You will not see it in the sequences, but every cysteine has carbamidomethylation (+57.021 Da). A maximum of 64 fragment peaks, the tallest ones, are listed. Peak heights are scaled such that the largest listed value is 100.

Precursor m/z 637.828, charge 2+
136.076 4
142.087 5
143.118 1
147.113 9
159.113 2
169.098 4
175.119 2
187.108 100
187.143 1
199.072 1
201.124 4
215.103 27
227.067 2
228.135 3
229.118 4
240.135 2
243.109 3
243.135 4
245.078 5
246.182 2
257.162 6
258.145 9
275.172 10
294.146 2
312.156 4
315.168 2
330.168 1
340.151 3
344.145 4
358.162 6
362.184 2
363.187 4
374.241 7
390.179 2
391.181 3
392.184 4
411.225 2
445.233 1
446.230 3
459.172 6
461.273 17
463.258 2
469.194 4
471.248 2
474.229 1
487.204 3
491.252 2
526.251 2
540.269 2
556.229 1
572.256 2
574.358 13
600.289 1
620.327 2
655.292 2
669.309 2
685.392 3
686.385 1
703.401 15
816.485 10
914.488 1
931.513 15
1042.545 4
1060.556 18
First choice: DVEDLELSVQK
Probability: 0.99
Modified residues: none
Molecular formula: C54H91N13O22
Calculated monoisotopic mass: 1273.6402 Da
Intensity explained: 81%
Cleavages seen: 9 of 10
Observed mass: 1273.641 Da
Order taken from the database: D1-V2
Ions assigned: 147.113 y1, 187.108 a2, 201.124 internal LS, 215.103 b2, 227.067 internal ED-H2O, 228.135 internal VQ, 229.118 internal VE, 243.135 internal LE, 245.078 internal ED, 257.162 y2-H2O, 258.145 y2-NH3, 275.172 y2, 312.156 internal ELS-H2O, 315.168 internal SVQ, 330.168 internal ELS, 340.151 internal EDL-H2O, 344.145 b3, 358.162 internal EDL, 374.241 y3, 459.172 b4, 461.273 y4, 471.248 internal DLEL, 487.204 internal EDLE, 572.256 b5, 574.358 y5, 685.392 y6-H2O, 703.401 y6, 816.485 y7, 914.488 y8-NH3, 931.513 y8, 1042.545 y9-H2O, 1060.556 y9

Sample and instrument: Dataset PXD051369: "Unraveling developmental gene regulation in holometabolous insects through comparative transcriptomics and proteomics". organism=Bombyx mori. Sample conditions: material: whole animal; time: pupa, day 3 post-pupation; stage: pupa. Proteolysis: trypsin. Tandem mass spectra were obtained on Orbitrap Exploris 480 by means of HCD fragmentation.